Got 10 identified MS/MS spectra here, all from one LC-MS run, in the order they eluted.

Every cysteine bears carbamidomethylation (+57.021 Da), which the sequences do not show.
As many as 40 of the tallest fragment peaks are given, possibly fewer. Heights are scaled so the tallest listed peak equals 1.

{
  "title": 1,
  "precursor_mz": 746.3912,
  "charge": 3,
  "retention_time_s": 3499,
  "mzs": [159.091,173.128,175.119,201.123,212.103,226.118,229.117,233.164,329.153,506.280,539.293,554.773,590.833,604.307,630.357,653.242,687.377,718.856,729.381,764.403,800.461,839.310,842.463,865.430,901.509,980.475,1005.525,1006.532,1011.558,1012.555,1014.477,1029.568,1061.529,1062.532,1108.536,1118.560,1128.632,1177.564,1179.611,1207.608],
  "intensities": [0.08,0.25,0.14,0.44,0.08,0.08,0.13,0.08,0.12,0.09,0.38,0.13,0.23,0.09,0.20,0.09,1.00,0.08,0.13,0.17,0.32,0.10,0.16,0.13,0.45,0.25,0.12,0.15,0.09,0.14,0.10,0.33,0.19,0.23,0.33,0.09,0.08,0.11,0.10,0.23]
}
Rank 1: DGRPLPQTDQVQTLGGGEVLR selected as M+1 90%
PTMs: none | Taxon: Homo sapiens | Precursor neutral mass: 2236.152 Da (M+1 peak) | Residues the ladder does not order: D1-R3, P4-L5, P6-Q7, T8-D9, G16-L20
Peak assignments:
| m/z | ion |
|---|---|
| 175.119 | y1 |
| 201.123 | internal EV-CO |
| 226.118 | internal PQ |
| 229.117 | internal EV |
| 329.153 | b3 |
| 506.280 | y10-H2O++ |
| 539.293 | b5 |
| 554.773 | b10++ |
| 604.307 | b11++ |
| 630.357 | y6 |
| 687.377 | y7 |
| 718.856 | b13++ |
| 764.403 | b7 |
| 800.461 | y8 |
| 901.509 | y9 |
| 980.475 | b9 |
| 1011.558 | y10-H2O |
| 1012.555 | y10-H2O 13C |
| 1029.568 | y10 |
| 1108.536 | b10 |
| 1128.632 | y11 |
| 1179.611 | a11 |
| 1207.608 | b11 |

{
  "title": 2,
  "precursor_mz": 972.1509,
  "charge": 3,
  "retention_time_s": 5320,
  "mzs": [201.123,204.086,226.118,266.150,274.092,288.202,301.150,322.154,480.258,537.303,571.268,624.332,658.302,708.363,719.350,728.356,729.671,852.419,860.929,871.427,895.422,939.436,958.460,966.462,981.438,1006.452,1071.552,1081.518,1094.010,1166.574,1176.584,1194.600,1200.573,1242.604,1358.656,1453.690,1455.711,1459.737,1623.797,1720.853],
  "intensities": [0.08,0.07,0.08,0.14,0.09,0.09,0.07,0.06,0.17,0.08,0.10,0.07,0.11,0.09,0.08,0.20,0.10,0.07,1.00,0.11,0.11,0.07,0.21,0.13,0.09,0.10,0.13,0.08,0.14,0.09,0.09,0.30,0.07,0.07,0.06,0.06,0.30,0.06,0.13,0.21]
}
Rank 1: GTDPSLSPSPAALPPAPGTELSYLN[Deamidated]GTFR 99%
PTMs: deamidation on N25 | Taxon: Homo sapiens | Precursor neutral mass: 2913.431 Da | Residues the ladder does not order: G1-L6, P8-P10, P15-A16, G18-T19, L24-N25, G26-R29
Peak assignments:
| m/z | ion |
|---|---|
| 201.123 | internal SL |
| 226.118 | internal APG |
| 266.150 | internal PPA |
| 480.258 | y4 |
| 537.303 | internal PSPAAL |
| 571.268 | b6 |
| 658.302 | b7 |
| 708.363 | y6 |
| 719.350 | y13-H2O++ |
| 728.356 | y13++ |
| 852.419 | y16-NH3++ |
| 860.929 | y16++ |
| 871.427 | y7 |
| 939.436 | b10 |
| 958.460 | y8 |
| 966.462 | parent-NH3+++ |
| 1071.552 | y9 |
| 1081.518 | b12 |
| 1176.584 | b13-H2O |
| 1194.600 | b13 |
| 1200.573 | y10 |
| 1358.656 | y12 |
| 1455.711 | y13 |
| 1459.737 | b16 |
| 1623.797 | y15 |
| 1720.853 | y16 |

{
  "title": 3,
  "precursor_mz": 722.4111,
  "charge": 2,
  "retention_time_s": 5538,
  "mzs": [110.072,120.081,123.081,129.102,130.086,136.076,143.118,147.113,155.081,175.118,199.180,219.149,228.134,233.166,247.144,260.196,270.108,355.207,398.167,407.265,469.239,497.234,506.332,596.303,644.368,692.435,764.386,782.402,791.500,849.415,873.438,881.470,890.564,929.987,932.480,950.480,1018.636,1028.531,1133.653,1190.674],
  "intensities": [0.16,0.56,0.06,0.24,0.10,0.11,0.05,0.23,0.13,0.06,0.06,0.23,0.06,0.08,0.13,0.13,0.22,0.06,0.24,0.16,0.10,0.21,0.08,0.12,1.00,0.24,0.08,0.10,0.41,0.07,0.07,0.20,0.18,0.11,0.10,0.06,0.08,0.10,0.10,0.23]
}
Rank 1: [Carbamyl]-IPGDQVVSVVFIK 99%
PTMs: carbamylation on the N-terminus | Taxon: Homo sapiens | Precursor neutral mass: 1442.808 Da | Residues the ladder does not order: S8-V9
Peak assignments:
| m/z | ion |
|---|---|
| 120.081 | Imm-F |
| 129.102 | a1 |
| 130.086 | y1-NH3 |
| 147.113 | y1 |
| 155.081 | internal PG |
| 219.149 | internal VF-CO |
| 228.134 | internal QV |
| 247.144 | internal VF |
| 260.196 | y2 |
| 270.108 | internal PGD |
| 398.167 | internal PGDQ |
| 407.265 | y3 |
| 497.234 | internal PGDQV |
| 506.332 | y4 |
| 596.303 | internal PGDQVV |
| 644.368 | y12++ |
| 692.435 | y6 |
| 791.500 | y7 |
| 890.564 | y8 |
| 1018.636 | y9 |
| 1133.653 | y10 |
| 1190.674 | y11 |

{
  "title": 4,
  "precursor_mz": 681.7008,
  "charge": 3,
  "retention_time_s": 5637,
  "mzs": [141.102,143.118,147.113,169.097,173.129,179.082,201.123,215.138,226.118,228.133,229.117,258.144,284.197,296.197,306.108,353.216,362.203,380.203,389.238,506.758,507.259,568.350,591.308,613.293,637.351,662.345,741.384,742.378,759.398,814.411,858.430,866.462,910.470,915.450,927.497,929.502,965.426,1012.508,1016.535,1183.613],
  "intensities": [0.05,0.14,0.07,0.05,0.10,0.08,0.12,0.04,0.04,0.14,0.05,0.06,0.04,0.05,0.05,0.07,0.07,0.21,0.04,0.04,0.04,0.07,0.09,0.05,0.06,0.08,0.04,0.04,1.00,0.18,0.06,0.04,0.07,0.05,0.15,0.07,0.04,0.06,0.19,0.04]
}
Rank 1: VQLNLMDLVSGIPATQSQK selected as M+1 90%
PTMs: none | Taxon: Homo sapiens | Precursor neutral mass: 2042.081 Da (M+1 peak) | Residues the ladder does not order: V1-Q2, L3-L5, M6-D7, G11-I12, T15-Q16, S17-Q18
Peak assignments:
| m/z | ion |
|---|---|
| 141.102 | internal PA-CO |
| 147.113 | y1 |
| 169.097 | internal PA |
| 201.123 | internal DL-CO |
| 228.133 | b2 |
| 229.117 | internal DL |
| 258.144 | y2-NH3 |
| 362.203 | y3 |
| 380.203 | y7++ |
| 568.350 | b5 |
| 591.308 | y5 |
| 613.293 | internal PATQSQ |
| 662.345 | y6 |
| 741.384 | y7-H2O |
| 742.378 | y7-NH3 |
| 759.398 | y7 |
| 814.411 | b7 |
| 910.470 | b8-NH3 |
| 927.497 | b8 |
| 929.502 | y9 |
| 1016.535 | y10 |

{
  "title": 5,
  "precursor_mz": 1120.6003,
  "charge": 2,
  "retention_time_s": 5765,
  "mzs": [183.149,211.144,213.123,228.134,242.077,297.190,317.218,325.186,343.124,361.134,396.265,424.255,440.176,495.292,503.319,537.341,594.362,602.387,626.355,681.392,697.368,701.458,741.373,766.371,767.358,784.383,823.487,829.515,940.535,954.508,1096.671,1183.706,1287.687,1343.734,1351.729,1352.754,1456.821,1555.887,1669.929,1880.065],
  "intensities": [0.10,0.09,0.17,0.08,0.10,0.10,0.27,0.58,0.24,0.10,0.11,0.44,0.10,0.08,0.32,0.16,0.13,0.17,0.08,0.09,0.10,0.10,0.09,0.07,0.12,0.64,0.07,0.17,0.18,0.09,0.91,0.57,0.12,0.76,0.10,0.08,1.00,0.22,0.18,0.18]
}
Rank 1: [Carbamyl]-DTTPLNVLCSPGIQVVSVGIK 99%
PTMs: carbamylation on the N-terminus | Taxon: Homo sapiens | Precursor neutral mass: 2239.186 Da | Residues the ladder does not order: D1-T3, P4-L5, P11-I13, S17-V18, G19-K21
Peak assignments:
| m/z | ion |
|---|---|
| 183.149 | internal PL-CO |
| 211.144 | internal PL |
| 228.134 | internal LN |
| 242.077 | b2-H2O |
| 317.218 | y3 |
| 325.186 | internal PLN |
| 343.124 | b3-H2O |
| 361.134 | b3 |
| 424.255 | internal PLNV |
| 440.176 | b4-H2O |
| 495.292 | internal PGIQV |
| 503.319 | y5 |
| 537.341 | internal PLNVL |
| 594.362 | internal PGIQVV |
| 602.387 | y6 |
| 697.368 | internal PLNVLC |
| 701.458 | y7 |
| 766.371 | b7-H2O |
| 767.358 | b7-NH3 |
| 784.383 | b7 |
| 829.515 | y8 |
| 940.535 | y18++ |
| 1096.671 | y11 |
| 1183.706 | y12 |
| 1343.734 | y13 |
| 1456.821 | y14 |
| 1555.887 | y15 |
| 1669.929 | y16 |
| 1880.065 | y18 |

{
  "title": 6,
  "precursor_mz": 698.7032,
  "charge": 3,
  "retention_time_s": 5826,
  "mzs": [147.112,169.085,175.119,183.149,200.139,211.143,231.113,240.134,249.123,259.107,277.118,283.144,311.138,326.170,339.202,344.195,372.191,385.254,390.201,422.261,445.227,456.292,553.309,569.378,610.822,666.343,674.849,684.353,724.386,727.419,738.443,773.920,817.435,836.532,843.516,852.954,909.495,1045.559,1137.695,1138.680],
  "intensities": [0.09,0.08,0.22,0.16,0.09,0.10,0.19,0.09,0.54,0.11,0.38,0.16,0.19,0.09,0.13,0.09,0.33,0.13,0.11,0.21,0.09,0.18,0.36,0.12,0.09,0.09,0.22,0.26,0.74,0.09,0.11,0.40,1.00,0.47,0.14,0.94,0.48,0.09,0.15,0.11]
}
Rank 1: EFLASVVQDFDVSLNRVR 99%
PTMs: none | Taxon: Homo sapiens | Precursor neutral mass: 2093.088 Da | Residues the ladder does not order: E1-F2, F10-D11, V12-V17
Peak assignments:
| m/z | ion |
|---|---|
| 175.119 | y1 |
| 249.123 | a2 |
| 259.107 | b2-H2O |
| 277.118 | b2 |
| 372.191 | b3-H2O |
| 390.201 | b3 |
| 422.261 | y7++ |
| 553.309 | y9++ |
| 610.822 | y10++ |
| 666.343 | y11-NH3++ |
| 674.849 | y11++ |
| 724.386 | y12++ |
| 727.419 | y6-NH3 |
| 773.920 | y13++ |
| 817.435 | y14++ |
| 843.516 | y7 |
| 852.954 | y15++ |
| 909.495 | y16++ |

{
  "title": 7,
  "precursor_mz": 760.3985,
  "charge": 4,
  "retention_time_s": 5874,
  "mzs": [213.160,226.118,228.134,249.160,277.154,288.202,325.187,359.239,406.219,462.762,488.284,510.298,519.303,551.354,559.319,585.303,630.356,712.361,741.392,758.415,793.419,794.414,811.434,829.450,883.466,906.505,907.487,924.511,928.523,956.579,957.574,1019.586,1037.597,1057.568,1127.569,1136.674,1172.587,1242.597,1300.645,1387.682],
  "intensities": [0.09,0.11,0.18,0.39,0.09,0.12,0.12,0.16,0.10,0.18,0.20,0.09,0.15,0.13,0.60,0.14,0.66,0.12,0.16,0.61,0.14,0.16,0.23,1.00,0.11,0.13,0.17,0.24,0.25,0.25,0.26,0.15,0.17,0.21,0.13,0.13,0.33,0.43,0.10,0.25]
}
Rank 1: INTGTPQVLLVLTDGQSQDEVAQAAEALR selected as M+1 90%
PTMs: none | Taxon: Homo sapiens | Precursor neutral mass: 3037.565 Da (M+1 peak) | Residues the ladder does not order: I1-N2, T3-Q7, L12-Q16, L28-R29
Peak assignments:
| m/z | ion |
|---|---|
| 213.160 | internal VL |
| 226.118 | internal PQ |
| 228.134 | b2 |
| 288.202 | y2 |
| 325.187 | internal PQV |
| 359.239 | y3 |
| 406.219 | y8-H2O++ |
| 488.284 | y4 |
| 551.354 | internal PQVLL |
| 559.319 | y5 |
| 630.356 | y6 |
| 712.361 | b7 |
| 741.392 | y7-NH3 |
| 758.415 | y7 |
| 793.419 | b8-H2O |
| 811.434 | b8 |
| 829.450 | y8 |
| 906.505 | b9-H2O |
| 907.487 | b9-NH3 |
| 924.511 | b9 |
| 928.523 | y9 |
| 1019.586 | b10-H2O |
| 1037.597 | b10 |
| 1057.568 | y10 |
| 1136.674 | b11 |
| 1172.587 | y11 |
| 1300.645 | y12 |
| 1387.682 | y13 |

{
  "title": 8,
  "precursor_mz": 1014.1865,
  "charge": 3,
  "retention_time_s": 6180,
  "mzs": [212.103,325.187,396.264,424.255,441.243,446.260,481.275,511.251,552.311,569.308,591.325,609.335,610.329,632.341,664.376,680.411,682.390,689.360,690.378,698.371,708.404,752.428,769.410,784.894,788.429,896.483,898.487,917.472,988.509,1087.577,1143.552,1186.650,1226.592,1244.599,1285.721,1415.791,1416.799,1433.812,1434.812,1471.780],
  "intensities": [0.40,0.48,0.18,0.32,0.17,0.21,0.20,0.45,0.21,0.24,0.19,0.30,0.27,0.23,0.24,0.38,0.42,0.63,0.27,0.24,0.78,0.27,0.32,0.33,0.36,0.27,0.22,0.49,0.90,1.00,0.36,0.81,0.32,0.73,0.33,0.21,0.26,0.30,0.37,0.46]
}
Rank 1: TPVLSAEASTGETPNLGEVVVAEVGWDALK selected as M+1 90%
PTMs: none | Taxon: Homo sapiens | Precursor neutral mass: 3039.538 Da (M+1 peak) | Residues the ladder does not order: T1-E7, S9-E12, P14-L16, G17-E18, D27-K30
Peak assignments:
| m/z | ion |
|---|---|
| 212.103 | internal PN |
| 325.187 | internal PNL |
| 446.260 | y4 |
| 511.251 | internal PNLGE |
| 632.341 | y5 |
| 689.360 | y6 |
| 698.371 | b7 |
| 769.410 | b8 |
| 788.429 | y7 |
| 898.487 | y17++ |
| 917.472 | y8 |
| 988.509 | y9 |
| 1087.577 | y10 |
| 1143.552 | b12 |
| 1186.650 | y11 |
| 1226.592 | b13-H2O |
| 1244.599 | b13 |
| 1285.721 | y12 |
| 1471.780 | y14 |

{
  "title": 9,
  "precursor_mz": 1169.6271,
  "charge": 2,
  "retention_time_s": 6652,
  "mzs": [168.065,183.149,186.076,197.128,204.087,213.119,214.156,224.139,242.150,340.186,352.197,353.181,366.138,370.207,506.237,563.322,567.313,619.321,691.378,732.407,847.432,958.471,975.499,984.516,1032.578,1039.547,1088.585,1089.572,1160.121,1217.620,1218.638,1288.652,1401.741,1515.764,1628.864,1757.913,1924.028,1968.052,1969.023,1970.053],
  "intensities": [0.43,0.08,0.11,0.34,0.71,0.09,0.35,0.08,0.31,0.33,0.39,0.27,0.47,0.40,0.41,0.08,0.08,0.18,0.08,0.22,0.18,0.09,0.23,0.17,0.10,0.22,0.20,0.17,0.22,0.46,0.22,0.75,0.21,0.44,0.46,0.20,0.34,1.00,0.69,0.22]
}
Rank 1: QIQPLELNLAELQDLLCQAK selected as M+1 90%
PTMs: only the fixed ones | Taxon: Homo sapiens | Precursor neutral mass: 2337.240 Da (M+1 peak) | Residues the ladder does not order: Q1-I2, P4-L5, C17-K20
Peak assignments:
| m/z | ion |
|---|---|
| 214.156 | a2 |
| 224.139 | b2-H2O |
| 242.150 | b2 |
| 340.186 | internal PLE |
| 352.197 | b3-H2O |
| 353.181 | b3-NH3 |
| 370.207 | b3 |
| 506.237 | y4 |
| 563.322 | b5-NH3 |
| 567.313 | internal PLELN |
| 619.321 | y5 |
| 691.378 | b6-H2O |
| 732.407 | y6 |
| 847.432 | y7 |
| 958.471 | y8-NH3 |
| 975.499 | y8 |
| 984.516 | y17++ |
| 1032.578 | b9-NH3 |
| 1039.547 | y18-H2O++ |
| 1088.585 | y9 |
| 1160.121 | parent-H2O++ |
| 1217.620 | y10 |
| 1288.652 | y11 |
| 1401.741 | y12 |
| 1515.764 | y13 |
| 1628.864 | y14 |
| 1757.913 | y15 |
| 1968.052 | y17 |

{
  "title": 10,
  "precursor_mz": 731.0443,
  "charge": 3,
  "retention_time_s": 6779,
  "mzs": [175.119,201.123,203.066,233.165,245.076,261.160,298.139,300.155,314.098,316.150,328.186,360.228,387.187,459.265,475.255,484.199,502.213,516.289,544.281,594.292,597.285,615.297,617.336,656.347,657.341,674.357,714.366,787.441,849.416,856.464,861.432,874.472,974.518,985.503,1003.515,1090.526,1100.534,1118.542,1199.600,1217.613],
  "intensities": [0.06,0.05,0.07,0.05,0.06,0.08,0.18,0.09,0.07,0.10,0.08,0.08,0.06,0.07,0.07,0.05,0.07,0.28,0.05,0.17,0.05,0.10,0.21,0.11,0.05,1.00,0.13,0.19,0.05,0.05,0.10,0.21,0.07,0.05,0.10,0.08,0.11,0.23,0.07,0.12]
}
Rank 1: DSLADLVFLVDESLGTGGNLR 99%
PTMs: none | Taxon: Homo sapiens | Precursor neutral mass: 2190.111 Da | Residues the ladder does not order: D1-S2, G18-L20
Peak assignments:
| m/z | ion |
|---|---|
| 175.119 | y1 |
| 201.123 | internal SL |
| 203.066 | b2 |
| 233.165 | internal FL-CO |
| 245.076 | internal DE |
| 261.160 | internal FL |
| 298.139 | b3-H2O |
| 300.155 | internal LAD |
| 316.150 | b3 |
| 328.186 | internal DLV |
| 360.228 | internal LVF |
| 387.187 | b4 |
| 459.265 | y4 |
| 475.255 | internal DLVF |
| 484.199 | b5-H2O |
| 502.213 | b5 |
| 516.289 | y5 |
| 597.285 | b6-H2O |
| 615.297 | b6 |
| 617.336 | y6 |
| 656.347 | y7-H2O |
| 674.357 | y7 |
| 714.366 | b7 |
| 787.441 | y8 |
| 856.464 | y9-H2O |
| 861.432 | b8 |
| 874.472 | y9 |
| 974.518 | b9 |
| 985.503 | y10-H2O |
| 1003.515 | y10 |
| 1100.534 | y11-H2O |
| 1118.542 | y11 |
| 1199.600 | y12-H2O |
| 1217.613 | y12 |

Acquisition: The sample comes from Homo sapiens. Recorded for this sample: material: lung tissue; clinical group: lung adenocarcinoma tumor; method: nanoLC-MS/MS, Q Exactive Plus, data-dependent, label-free. The proteins underwent trypsin digestion. Which fragmentation method? HCD.